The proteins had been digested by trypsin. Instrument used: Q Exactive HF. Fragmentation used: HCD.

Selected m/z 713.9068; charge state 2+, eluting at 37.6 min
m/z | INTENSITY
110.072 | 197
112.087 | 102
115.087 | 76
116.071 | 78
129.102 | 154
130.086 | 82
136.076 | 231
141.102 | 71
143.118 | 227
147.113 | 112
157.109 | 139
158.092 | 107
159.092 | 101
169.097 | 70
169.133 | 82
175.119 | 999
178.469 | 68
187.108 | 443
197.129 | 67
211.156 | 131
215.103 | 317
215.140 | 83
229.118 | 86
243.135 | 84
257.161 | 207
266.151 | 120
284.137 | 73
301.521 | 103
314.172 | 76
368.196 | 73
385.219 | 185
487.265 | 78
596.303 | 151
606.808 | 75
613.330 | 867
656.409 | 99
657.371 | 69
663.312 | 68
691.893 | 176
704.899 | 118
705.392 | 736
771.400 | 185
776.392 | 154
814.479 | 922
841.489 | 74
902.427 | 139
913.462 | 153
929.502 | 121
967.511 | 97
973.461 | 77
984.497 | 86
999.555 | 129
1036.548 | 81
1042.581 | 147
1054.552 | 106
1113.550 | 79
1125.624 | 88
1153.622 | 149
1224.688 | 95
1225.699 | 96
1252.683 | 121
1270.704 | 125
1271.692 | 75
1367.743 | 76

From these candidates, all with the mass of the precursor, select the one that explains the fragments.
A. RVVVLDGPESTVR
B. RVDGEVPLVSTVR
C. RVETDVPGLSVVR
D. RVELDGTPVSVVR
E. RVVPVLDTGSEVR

The answer is D. Matches among the b and y ions: 4 for A, 4 for B, 8 for C, 13 for D and 4 for E.

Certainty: 0.99
Ion assignments: R-NH3 immonium (112.087), y_1-H2O (157.109), y_1-NH3 (158.092), internal VS-H2O (169.097), internal PV-CO (169.133), y_1 (175.119), internal VS (187.108), internal PV (197.129), internal EL-CO (215.140), internal VE (229.118), internal EL (243.135), y_2-NH3 (257.161), b_3-NH3 (368.196), b_3 (385.219), b_5-NH3 (596.303), b_5 (613.330), y_6 (656.409), p-H2O^2 (704.899), p-NH3^2 (705.392), b_7 (771.400), y_8 (814.479), y_9 (929.502), b_9 (967.511), b_10-H2O (1036.548), y_10 (1042.581), b_10 (1054.552), a_11 (1125.624), b_11 (1153.622), a_12 (1224.688), a_12 isotope (1225.699), b_12 (1252.683), y_12 (1270.704)
Further peaks fit a co-eluting peptide: DVVEAHLENC[Carbamidomethyl]LK (2+), giving y_1 (147.113), b_2 (215.103), b_3 (314.172), y_5 (663.312), y_6 (776.392), y_7 (913.462), y_8 (984.497)